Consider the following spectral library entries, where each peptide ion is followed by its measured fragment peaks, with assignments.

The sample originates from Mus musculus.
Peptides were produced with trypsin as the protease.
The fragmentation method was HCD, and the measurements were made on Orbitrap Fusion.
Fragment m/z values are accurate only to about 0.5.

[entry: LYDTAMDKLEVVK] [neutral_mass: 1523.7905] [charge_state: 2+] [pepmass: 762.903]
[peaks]
249.16 : 100.0 [a2]
1248.69 : 73.7 [y11]
873.52 : 67.6
706.65 : 67.3 [y12++]
136.07 : 59.3 [imm. Y]
640.38 : 58.9 [b11++]
129.07 : 58.6 [y1-H2O]
625.16 : 51.3 [y11++]
147.06 : 50.9 [y1]
159.08 : 48.4
1249.67 : 42.5 [y11 isotope]
888.05 : 39.8
961.60 : 39.8 [y8]
1032.65 : 37.8 [y9]
1095.54 : 36.8
246.21 : 36.8 [y2]
715.30 : 36.3 [y6]
872.56 : 35.9
567.44 : 35.1 [y10++]
929.88 : 34.0
962.53 : 32.4
1133.63 : 32.0 [y10]
217.13 : 31.4
569.47 : 28.6 [y5-H2O]
753.60 : 28.3
277.18 : 27.8 [b2]
754.47 : 27.4
392.26 : 26.0 [b3]
641.43 : 25.3
830.59 : 25.0 [y7]
1074.55 : 24.9
130.07 : 24.8
538.14 : 24.4
175.14 : 23.8
855.98 : 23.7
1181.58 : 23.3
544.38 : 23.0
827.41 : 22.7
331.14 : 22.0
915.61 : 21.2
972.68 : 20.3
1075.55 : 20.3
1096.53 : 19.2
930.92 : 19.1
1033.66 : 19.1 [y9 isotope]
235.14 : 19.0
1315.68 : 18.2
1314.73 : 18.2
345.24 : 17.6 [y3]
1134.59 : 17.3 [y10 isotope]
1280.63 : 17.2
474.21 : 16.9 [y4]
212.17 : 16.7
587.29 : 16.6 [y5]
1279.64 : 16.4 [b11]
1180.49 : 16.3 [b10]
320.74 : 16.3
688.33 : 16.2
695.49 : 15.7
315.11 : 15.7
697.29 : 15.6
1250.69 : 15.5
1137.67 : 14.2
564.21 : 14.1 [b5]
403.26 : 13.5
1309.59 : 13.5
431.23 : 13.4
359.16 : 13.2
499.20 : 13.0
470.28 : 12.7
475.30 : 11.3
1230.72 : 10.8
1138.61 : 10.8
1412.82 : 9.5
1379.82 : 8.4
1316.69 : 8.1
1310.73 : 5.9
1411.70 : 3.6 [y12]
1417.65 : 2.9
1421.77 : 1.9
1414.59 : 1.4
1413.56 : 1.3
$$$$
Reliability: secure, 99%

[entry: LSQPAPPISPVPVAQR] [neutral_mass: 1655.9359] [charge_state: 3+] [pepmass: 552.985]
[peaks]
570.37 : 100.0 [y5]
136.08 : 84.5
833.61 : 60.0
129.12 : 55.5
285.76 : 42.2 [y5++]
581.05 : 41.8 [y11++]
130.08 : 35.9
159.09 : 35.1
768.50 : 31.9
169.06 : 29.7
766.48 : 28.5 [y7]
565.03 : 28.2
571.28 : 28.1 [y5 isotope]
409.41 : 25.6
834.56 : 24.9
556.00 : 24.7
639.52 : 20.8
853.54 : 19.9 [y8]
223.18 : 19.0
767.46 : 18.2 [y7 isotope]
465.87 : 17.0
497.30 : 17.0 [b5]
395.21 : 15.6
703.51 : 14.8
772.67 : 14.5 [y15++]
769.43 : 14.4
832.56 : 13.3
646.33 : 13.1
377.23 : 12.9
632.55 : 12.5
197.15 : 12.3
297.54 : 12.3
824.63 : 11.9
374.25 : 11.3 [y3]
272.14 : 11.0
661.28 : 10.8
685.65 : 10.7
669.34 : 10.4 [y6]
889.12 : 10.1
1024.43 : 9.5
451.94 : 9.4
311.15 : 9.4 [b3-H2O]
308.24 : 9.3
226.14 : 9.1
261.10 : 8.7
498.24 : 8.3
437.33 : 8.2 [b9-H2O++]
389.22 : 7.8
1063.58 : 6.2 [y10]
924.38 : 5.9
966.52 : 5.2 [y9]
988.53 : 5.1 [b10]
987.53 : 4.7
955.28 : 4.6
911.57 : 4.1
1017.23 : 3.6
1019.30 : 3.3
1020.21 : 2.9
1069.26 : 2.7
1261.62 : 2.5
1140.73 : 2.0
1246.83 : 1.9
1102.92 : 1.8
1260.78 : 1.7
1366.67 : 1.6
1157.67 : 1.6
1295.50 : 1.6
1223.57 : 1.6
1395.63 : 1.5
1367.50 : 1.5
1131.70 : 1.3
1257.74 : 1.2
1158.53 : 1.2
1163.58 : 1.2
1410.67 : 1.0
$$$$
Reliability: secure, 99%

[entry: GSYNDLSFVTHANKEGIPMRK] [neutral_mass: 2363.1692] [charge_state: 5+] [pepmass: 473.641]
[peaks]
136.15 : 100.0 [imm. Y]
531.36 : 81.1 [y4]
207.10 : 53.0
562.46 : 53.0
129.13 : 45.0 [y1-H2O]
572.45 : 39.0 [y10++]
235.13 : 35.8
643.65 : 35.3
532.33 : 32.9 [y4 isotope]
691.60 : 32.6 [y12++]
671.45 : 32.6
120.22 : 31.8 [imm. F]
372.26 : 31.7
266.33 : 30.7 [y4++]
644.54 : 29.3
641.06 : 27.7 [y11++]
689.37 : 25.7
276.13 : 25.7
267.19 : 25.5
403.25 : 24.6
537.28 : 24.4 [b5]
468.41 : 24.2
448.65 : 23.8
505.45 : 21.3
701.44 : 21.1 [y6]
461.51 : 20.6 [y12+++]
175.17 : 20.6
130.14 : 20.3
159.14 : 20.0
741.10 : 19.7 [y13++ or y19+++]
201.13 : 18.3
393.15 : 18.2
332.21 : 17.8
359.19 : 17.5
702.39 : 16.5
391.43 : 14.5
756.50 : 13.8
714.50 : 12.4
357.31 : 11.3
830.43 : 10.6 [y7]
719.02 : 10.5
950.60 : 10.3
801.56 : 10.0
814.61 : 8.8 [y14++]
858.45 : 7.7 [y15++]
879.50 : 7.6
902.22 : 7.5
1143.64 : 5.9 [y10]
852.75 : 5.7
951.57 : 4.7
1072.60 : 4.1 [y9]
1144.55 : 4.0 [y10 isotope]
958.45 : 3.2 [y8]
1073.63 : 2.9 [y9 isotope]
949.64 : 2.6
1074.61 : 2.4
930.41 : 2.2
1071.55 : 1.9
1049.38 : 1.9
1184.70 : 1.8
1015.63 : 1.8
1177.15 : 1.6
1145.63 : 1.6
1158.44 : 1.2
1281.60 : 1.0
$$$$
Reliability: secure, 99%

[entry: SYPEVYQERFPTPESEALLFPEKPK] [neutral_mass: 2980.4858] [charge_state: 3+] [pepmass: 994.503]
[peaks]
911.34 : 100.0 [y23+++]
1203.85 : 67.2 [y20++]
1366.49 : 64.0 [y23++]
911.99 : 63.1
223.15 : 55.4 [a2]
227.14 : 45.7 [y2-NH3]
598.41 : 40.7 [y5]
1367.39 : 37.0
1253.45 : 34.6 [y21++]
745.47 : 34.1 [y6]
1204.78 : 31.3
909.63 : 30.9
937.77 : 30.0
355.23 : 29.4 [y3-NH3]
1317.92 : 27.3 [y22++]
858.62 : 27.1 [y7]
1122.33 : 26.8 [y19++]
129.15 : 26.0 [y1-H2O]
244.18 : 25.5 [y2]
326.13 : 23.9
880.88 : 22.0
887.67 : 19.6
356.18 : 18.7
742.84 : 18.3
881.49 : 18.0
746.49 : 18.0 [y6 isotope]
743.64 : 16.9
1254.35 : 16.6
624.48 : 16.4
599.41 : 16.0 [y5 isotope]
199.16 : 15.7
1248.73 : 15.2
136.12 : 15.1 [imm. Y]
251.15 : 15.1 [b2]
737.58 : 15.0
1247.71 : 14.6
1058.83 : 14.6
1043.57 : 14.2
1057.96 : 13.9 [y18++]
859.54 : 13.6 [y7 isotope]
1123.36 : 13.6
888.60 : 13.5
525.40 : 13.4
1148.72 : 13.0
1093.48 : 12.7
1188.87 : 12.6
1318.73 : 12.1
1042.68 : 11.4 [y9]
1103.69 : 11.3
502.33 : 11.2
372.32 : 10.9 [y3]
1049.63 : 10.8
793.44 : 10.6 [y14++]
1400.78 : 10.5
1179.58 : 10.4
477.26 : 9.8 [b4]
1334.85 : 9.8
226.26 : 9.7 [y2-H2O]
1303.01 : 9.3
228.18 : 9.0
373.23 : 9.0
380.18 : 9.0
185.13 : 8.8
628.39 : 8.8
175.16 : 8.1
650.28 : 8.0 [b10++]
159.09 : 7.8
462.32 : 7.5
507.27 : 7.2
576.29 : 7.1 [b5]
625.14 : 6.8
1401.83 : 6.8
475.29 : 6.8
601.49 : 6.7
690.23 : 6.3
452.03 : 6.3
489.33 : 6.1
443.15 : 5.5
1484.85 : 3.4 [y13]
1402.84 : 3.0
1485.82 : 3.0 [y13 isotope]
1497.70 : 2.6 [b12]
1552.98 : 2.0
1585.81 : 1.4 [y14]
1551.78 : 1.3
1535.31 : 1.2
1790.72 : 1.2
1564.86 : 1.1
1517.95 : 1.0
$$$$
Reliability: secure, 99%